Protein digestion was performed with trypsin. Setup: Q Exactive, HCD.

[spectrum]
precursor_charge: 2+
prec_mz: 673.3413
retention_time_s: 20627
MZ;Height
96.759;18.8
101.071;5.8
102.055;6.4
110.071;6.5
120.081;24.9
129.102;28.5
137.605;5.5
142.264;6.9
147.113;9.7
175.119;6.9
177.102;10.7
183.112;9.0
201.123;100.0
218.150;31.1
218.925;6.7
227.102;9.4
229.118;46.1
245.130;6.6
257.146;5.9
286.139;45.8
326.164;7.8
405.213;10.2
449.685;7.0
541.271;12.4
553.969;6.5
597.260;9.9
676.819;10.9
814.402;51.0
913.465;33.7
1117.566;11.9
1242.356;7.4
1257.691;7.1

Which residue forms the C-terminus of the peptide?
Lysine, i.e. K.

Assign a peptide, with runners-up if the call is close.
* DIGFVSSVHADAK, near certain, 99%

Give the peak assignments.
110.071 is imm. H; 120.081 is imm. F; 129.102 is y1-H2O; 147.113 is y1; 201.123 is a2; 218.150 is y2; 229.118 is b2; 286.139 is b3; 541.271 is y5; 814.402 is y8; 913.465 is y9; 1117.566 is y11

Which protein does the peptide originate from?
Delta(3,5)-Delta(2,4)-dienoyl-CoA isomerase, mitochondrial (TRIADDRAFT_20308, B3RL87, Trichoplax adhaerens), residues 189 to 201; number of other genes with the same peptide: 1.

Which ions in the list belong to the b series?
b2 and b3.

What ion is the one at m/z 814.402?
mz=814.402; ion=y8; description=the last 8 residues (SSVHADAK), charge 1+

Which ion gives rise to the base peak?
The m/z 201.123 peak is a2, meaning the first 2 residues (DI), charge 1+, minus CO.